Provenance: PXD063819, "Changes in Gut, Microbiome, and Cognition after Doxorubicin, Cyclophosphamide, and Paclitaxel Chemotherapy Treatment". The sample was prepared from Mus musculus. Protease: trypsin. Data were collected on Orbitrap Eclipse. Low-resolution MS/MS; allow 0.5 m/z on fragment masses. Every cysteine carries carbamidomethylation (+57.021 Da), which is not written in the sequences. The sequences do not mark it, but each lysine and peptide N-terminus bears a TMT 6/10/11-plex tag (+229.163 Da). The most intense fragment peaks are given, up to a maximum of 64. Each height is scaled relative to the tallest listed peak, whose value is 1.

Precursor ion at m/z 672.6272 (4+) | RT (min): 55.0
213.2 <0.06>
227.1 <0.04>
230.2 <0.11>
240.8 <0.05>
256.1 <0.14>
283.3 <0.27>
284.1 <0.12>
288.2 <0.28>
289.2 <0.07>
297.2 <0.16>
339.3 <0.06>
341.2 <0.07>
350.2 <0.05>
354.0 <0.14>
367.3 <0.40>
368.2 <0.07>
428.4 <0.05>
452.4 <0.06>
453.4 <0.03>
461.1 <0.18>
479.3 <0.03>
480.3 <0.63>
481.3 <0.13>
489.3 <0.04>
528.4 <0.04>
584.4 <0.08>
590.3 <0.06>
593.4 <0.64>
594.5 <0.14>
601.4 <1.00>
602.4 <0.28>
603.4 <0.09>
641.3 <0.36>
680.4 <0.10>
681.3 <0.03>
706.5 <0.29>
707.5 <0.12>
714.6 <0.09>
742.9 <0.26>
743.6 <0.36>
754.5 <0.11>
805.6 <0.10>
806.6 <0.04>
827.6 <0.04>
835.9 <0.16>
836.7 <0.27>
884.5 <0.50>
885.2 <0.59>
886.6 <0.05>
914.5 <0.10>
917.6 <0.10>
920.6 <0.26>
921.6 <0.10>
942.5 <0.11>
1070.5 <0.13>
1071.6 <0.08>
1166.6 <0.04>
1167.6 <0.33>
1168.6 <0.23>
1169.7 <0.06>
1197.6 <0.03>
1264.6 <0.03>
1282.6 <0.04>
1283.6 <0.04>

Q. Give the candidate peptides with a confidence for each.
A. HLILVDPWGFPLRPTDPSEIR (99%)

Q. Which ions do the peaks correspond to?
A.
mz,ion
240.8,b2++
288.2,y2+
297.2,b3++
339.3,a1+
354.0,b4++
367.3,b1+
368.2,b1+ isotope
452.4,a2+
461.1,b6++
480.3,b2+
481.3,b2+ isotope
593.4,b3+
594.5,b3+ isotope
601.4,y5+
641.3,y11++
706.5,b4+
707.5,b4+ isotope
714.6,y12++
742.9,y13++
805.6,b5+
806.6,b5+ isotope
835.9,y14++
884.5,y15++
914.5,y8+
920.6,b6+
921.6,b6+ isotope
942.5,y16++
1070.5,y9+
1071.6,y9+ isotope

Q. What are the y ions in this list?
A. y2, y5, y8, y9, y11, y12, y13, y14, y15 and y16.